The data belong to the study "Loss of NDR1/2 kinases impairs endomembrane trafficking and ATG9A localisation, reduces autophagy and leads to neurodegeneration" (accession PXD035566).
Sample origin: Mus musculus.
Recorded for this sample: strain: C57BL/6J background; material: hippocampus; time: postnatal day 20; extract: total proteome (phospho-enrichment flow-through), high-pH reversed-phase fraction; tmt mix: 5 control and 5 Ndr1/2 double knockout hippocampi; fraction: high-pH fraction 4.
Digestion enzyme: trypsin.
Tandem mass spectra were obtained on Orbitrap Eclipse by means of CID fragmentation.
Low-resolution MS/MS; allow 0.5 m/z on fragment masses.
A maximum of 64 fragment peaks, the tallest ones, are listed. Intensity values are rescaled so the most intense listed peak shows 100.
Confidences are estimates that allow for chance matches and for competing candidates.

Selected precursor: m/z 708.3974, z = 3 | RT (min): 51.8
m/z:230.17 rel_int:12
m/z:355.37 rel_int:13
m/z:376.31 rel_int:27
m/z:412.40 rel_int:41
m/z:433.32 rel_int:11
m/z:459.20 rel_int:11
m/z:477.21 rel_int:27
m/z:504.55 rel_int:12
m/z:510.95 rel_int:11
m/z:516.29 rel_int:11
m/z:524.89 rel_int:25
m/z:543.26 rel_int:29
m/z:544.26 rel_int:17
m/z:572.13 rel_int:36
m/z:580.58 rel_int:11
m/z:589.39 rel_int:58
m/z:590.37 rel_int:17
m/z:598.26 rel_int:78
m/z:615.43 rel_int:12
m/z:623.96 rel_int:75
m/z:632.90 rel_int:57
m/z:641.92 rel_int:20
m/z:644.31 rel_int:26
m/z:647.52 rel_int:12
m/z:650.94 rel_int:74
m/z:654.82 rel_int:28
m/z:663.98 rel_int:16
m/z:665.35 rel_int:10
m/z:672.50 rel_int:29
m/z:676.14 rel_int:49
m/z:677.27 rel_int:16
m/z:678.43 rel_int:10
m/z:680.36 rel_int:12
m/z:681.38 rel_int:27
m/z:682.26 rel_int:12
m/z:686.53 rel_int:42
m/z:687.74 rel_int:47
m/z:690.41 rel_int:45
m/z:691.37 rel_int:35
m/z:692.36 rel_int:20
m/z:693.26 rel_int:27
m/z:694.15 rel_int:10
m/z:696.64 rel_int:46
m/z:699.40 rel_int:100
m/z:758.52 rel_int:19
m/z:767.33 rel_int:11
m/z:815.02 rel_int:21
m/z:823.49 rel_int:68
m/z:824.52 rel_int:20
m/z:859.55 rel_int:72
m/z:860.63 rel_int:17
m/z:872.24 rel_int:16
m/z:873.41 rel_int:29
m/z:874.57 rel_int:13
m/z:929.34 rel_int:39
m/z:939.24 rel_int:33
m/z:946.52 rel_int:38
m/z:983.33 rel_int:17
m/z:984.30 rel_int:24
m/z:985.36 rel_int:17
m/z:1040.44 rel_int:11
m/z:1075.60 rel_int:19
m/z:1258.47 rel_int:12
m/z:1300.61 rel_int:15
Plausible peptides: {"(tmt)-SAALHNPQESPATLTK(tmt)": 0.99}
Mods: a TMT 6/10/11-plex tag on the N-terminus and a TMT 6/10/11-plex tag on K16
Molecular formula: C87[13C]8H157N23[15N]2O29
Precursor mass error: -4.0 ppm
Cleavages seen: 9 of 15
Taxon: Mus musculus
Observed mass: 2122.170 Da
Termini: one end was not made by the enzyme
Residues the ladder does not order: S1-A3, P7-Q8, P11-L14
Annotation:
b5²⁺: 355.37
y1: 376.31
b6²⁺: 412.40
b3: 459.20
y2: 477.21
b8²⁺: 524.89
b4: 572.13
b9²⁺: 589.39
b10-H2O²⁺: 623.96
b10²⁺: 632.90
y10-H2O²⁺: 641.92
y10²⁺: 650.94
b11-H2O²⁺: 672.50
b11²⁺ or a5: 681.38
b13-H2O²⁺: 758.52
b13²⁺ or y12-H2O²⁺: 767.33
b14-H2O²⁺: 815.02
b6: 823.49
b6 13C: 824.52
y6: 859.55
y6 13C: 860.63
y7: 946.52
y8: 1075.60
y10: 1300.61